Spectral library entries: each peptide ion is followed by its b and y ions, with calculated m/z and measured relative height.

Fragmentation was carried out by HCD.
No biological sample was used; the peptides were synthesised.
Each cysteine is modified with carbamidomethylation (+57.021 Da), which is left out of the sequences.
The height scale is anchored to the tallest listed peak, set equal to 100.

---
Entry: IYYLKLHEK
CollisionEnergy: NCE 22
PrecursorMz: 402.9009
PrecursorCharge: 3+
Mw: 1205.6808
mz: [147.1128, 276.1554, 277.1547, 327.7003, 384.2423, 413.2143, 440.2180, 465.7740, 466.2737, 526.2984, 547.3057, 654.3933, 767.4774]
ab: [3, 3, 11, 2, 6, 3, 2, 79, 43, 6, 100, 10, 9]
ann: ["y1", "y2", "b2", "y5^2", "y6^2", "y3", "b3", "y7^2", "b7^2", "y4", "y8^2", "y5", "y6"]

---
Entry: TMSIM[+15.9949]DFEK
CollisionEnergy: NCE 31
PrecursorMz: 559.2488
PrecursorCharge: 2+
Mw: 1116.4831
mz: [147.1128, 233.0954, 276.1554, 320.1275, 423.2238, 508.7250, 538.2507, 685.2861, 798.3702, 885.4022, 1016.4427]
ab: [6, 24, 4, 5, 10, 1, 10, 22, 13, 100, 5]
ann: ["y1", "b2", "y2", "b3", "y3", "y8^2", "y4", "y5", "y6", "y7", "y8"]

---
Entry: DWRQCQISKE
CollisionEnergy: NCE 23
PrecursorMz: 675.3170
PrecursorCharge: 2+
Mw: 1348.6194
mz: [363.1874, 617.8035, 987.4465, 1074.4785]
ab: [14, 100, 29, 29]
ann: ["y3", "y9^2", "b7", "b8"]

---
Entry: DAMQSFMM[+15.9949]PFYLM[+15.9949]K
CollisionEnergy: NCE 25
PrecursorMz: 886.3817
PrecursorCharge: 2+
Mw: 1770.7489
mz: [147.1128, 187.0713, 294.1482, 318.1118, 407.2323, 446.1704, 533.2025, 570.2956, 680.2708, 727.8295, 793.3497, 811.3113, 814.4167, 958.3467, 961.4521, 1092.4927, 1239.5610, 1326.5931, 1454.6517]
ab: [18, 10, 25, 24, 36, 22, 21, 27, 9, 30, 27, 16, 100, 22, 38, 48, 24, 35, 6]
ann: ["y1", "b2", "y2", "b3", "y3", "b4", "b5", "y4", "b6", "y11^2", "y12^2", "b7", "y6", "b8", "y7", "y8", "y9", "y10", "y11"]

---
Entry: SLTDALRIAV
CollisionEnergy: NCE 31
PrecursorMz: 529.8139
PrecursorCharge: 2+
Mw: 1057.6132
mz: [118.0863, 189.1234, 201.1234, 302.1711, 302.2074, 379.2138, 417.1980, 429.7558, 435.7558, 458.3085, 471.2744, 488.2351, 571.3926, 642.4297, 757.4567, 858.5043, 870.5043, 941.5414]
ab: [7, 13, 50, 8, 1, 8, 3, 4, 2, 13, 2, 2, 21, 32, 42, 100, 7, 6]
ann: ["y1", "y2", "b2", "b3", "y3", "b7^2", "b4", "y8^2", "b8^2", "y4", "b9^2", "b5", "y5", "y6", "y7", "y8", "b8", "b9"]

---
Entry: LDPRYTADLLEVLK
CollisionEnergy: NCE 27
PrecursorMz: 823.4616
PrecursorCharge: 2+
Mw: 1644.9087
mz: [147.1128, 260.1969, 579.8113, 644.3326, 709.4061, 1158.6154]
ab: [1, 2, 1, 2, 100, 2]
ann: ["y1", "y2", "b10^2", "b11^2", "y12^2", "b10"]

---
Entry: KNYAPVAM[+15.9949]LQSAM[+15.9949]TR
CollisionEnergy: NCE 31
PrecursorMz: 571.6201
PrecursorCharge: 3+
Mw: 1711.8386
mz: [136.0744, 175.1190, 243.1452, 276.1666, 287.6528, 337.1870, 355.1685, 372.7056, 406.2085, 411.7105, 423.2020, 446.2233, 477.2456, 485.2282, 494.2391, 502.7653, 520.7468, 574.2984, 581.2712, 610.3106, 618.8074, 673.3668, 709.3298, 744.4039, 822.4138, 891.4393, 969.4492, 1004.5234, 1040.4863]
ab: [7, 5, 4, 7, 9, 4, 3, 25, 5, 3, 7, 24, 30, 1, 26, 4, 2, 9, 100, 5, 13, 53, 79, 80, 43, 47, 6, 9, 5]
ann: ["immonium Y", "y1", "b2", "y2", "b5^2", "b6^2", "y6^2", "b7^2", "b3", "y7^2", "y3", "b8^2", "b4", "y8^2", "y4", "b9^2", "y9^2", "b5", "y5", "b11^2", "y11^2", "b6", "y6", "b7", "y7", "b8", "y8", "b9", "y9"]

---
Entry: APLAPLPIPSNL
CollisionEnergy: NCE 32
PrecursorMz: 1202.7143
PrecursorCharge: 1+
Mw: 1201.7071
mz: [169.0972, 246.1448, 282.1812, 333.1768, 353.2183, 430.2296, 450.2711, 543.3137, 563.3552, 640.3665, 660.4079, 753.4505, 773.4920, 850.5033, 921.5404, 957.5768]
ab: [6, 8, 44, 4, 26, 100, 13, 3, 32, 34, 9, 3, 24, 14, 6, 1]
ann: ["b2", "y2", "b3", "y3", "b4", "y4", "b5", "y5", "b6", "y6", "b7", "y7", "b8", "y8", "y9", "b10"]

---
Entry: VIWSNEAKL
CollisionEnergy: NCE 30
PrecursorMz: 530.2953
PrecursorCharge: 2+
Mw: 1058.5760
mz: [132.1019, 213.1598, 260.1969, 331.2340, 399.2391, 424.2191, 460.2766, 480.7611, 574.3195, 661.3515, 847.4308, 960.5149]
ab: [2, 28, 7, 6, 2, 9, 3, 3, 8, 25, 100, 7]
ann: ["y1", "b2", "y2", "y3", "b3", "y7^2", "y4", "y8^2", "y5", "y6", "y7", "y8"]

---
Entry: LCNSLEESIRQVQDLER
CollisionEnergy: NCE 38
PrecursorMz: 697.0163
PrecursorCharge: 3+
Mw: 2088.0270
mz: [175.1190, 274.1220, 304.1616, 417.2456, 475.1969, 522.2833, 532.2725, 578.8253, 622.3413, 660.3311, 686.8626, 751.3839, 759.3995, 807.9259, 851.4420, 887.4581, 908.4634, 988.4787]
ab: [50, 28, 4, 71, 2, 2, 7, 5, 29, 10, 37, 43, 10, 33, 54, 16, 100, 39]
ann: ["y1", "b2", "y2", "y3", "b4", "y8^2", "y4", "y9^2", "y10^2", "y5", "y11^2", "y12^2", "y6", "y13^2", "y14^2", "y7", "y15^2", "y16^2"]

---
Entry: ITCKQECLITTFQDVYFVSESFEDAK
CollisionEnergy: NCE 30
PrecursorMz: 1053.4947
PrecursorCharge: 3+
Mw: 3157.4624
mz: [147.1128, 215.1390, 218.1499, 333.1768, 460.7019, 462.2195, 517.2439, 573.7859, 609.2878, 624.3098, 631.3232, 696.3199, 760.3658, 825.3625, 869.9106, 912.3945, 920.3964, 1011.4630, 1033.4805, 1146.5646, 1158.5314, 1247.6123, 1321.5947, 1420.6631, 1535.6901]
ab: [12, 7, 17, 23, 5, 18, 19, 13, 23, 4, 15, 47, 15, 32, 14, 100, 28, 63, 43, 56, 79, 13, 81, 13, 23]
ann: ["y1", "b2", "y2", "y3", "b7^2", "y4", "b8^2", "b9^2", "y5", "b10^2", "b5", "y6", "b6", "y7", "b14^2", "y8", "b7", "y9", "b8", "b9", "y10", "b10", "y11", "y12", "y13"]

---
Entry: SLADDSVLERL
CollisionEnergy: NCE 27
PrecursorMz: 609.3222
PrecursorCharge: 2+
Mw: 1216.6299
mz: [201.1234, 272.1605, 288.2030, 387.1874, 417.2456, 502.2144, 509.2642, 530.3297, 543.7749, 565.8062, 589.2464, 629.3981, 688.3148, 716.4301, 831.4570, 946.4840, 1017.5211]
ab: [57, 13, 8, 6, 12, 4, 4, 27, 3, 3, 3, 12, 2, 20, 24, 44, 100]
ann: ["b2", "b3", "y2", "b4", "y3", "b5", "y9^2", "y4", "b10^2", "y10^2", "b6", "y5", "b7", "y6", "y7", "y8", "y9"]

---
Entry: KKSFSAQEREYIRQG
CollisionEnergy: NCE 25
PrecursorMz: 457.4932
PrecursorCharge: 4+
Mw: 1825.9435
mz: [129.1022, 246.1525, 289.6685, 325.1870, 360.1990, 393.5353, 417.2143, 446.2250, 452.2299, 453.7376, 461.2487, 473.2831, 525.7700, 566.9568, 578.3297, 589.7993, 625.3178, 668.8339, 677.8411]
ab: [1, 1, 2, 5, 4, 4, 4, 3, 1, 100, 4, 4, 24, 6, 1, 54, 26, 9, 2]
ann: ["b2^2", "b4^2", "b5^2", "b6^2", "y3", "y9^3", "y10^3", "y11^3", "b11^3", "b8^2", "y7^2", "y4", "y8^2", "y14^3", "b5", "y9^2", "y10^2", "y11^2", "b11^2"]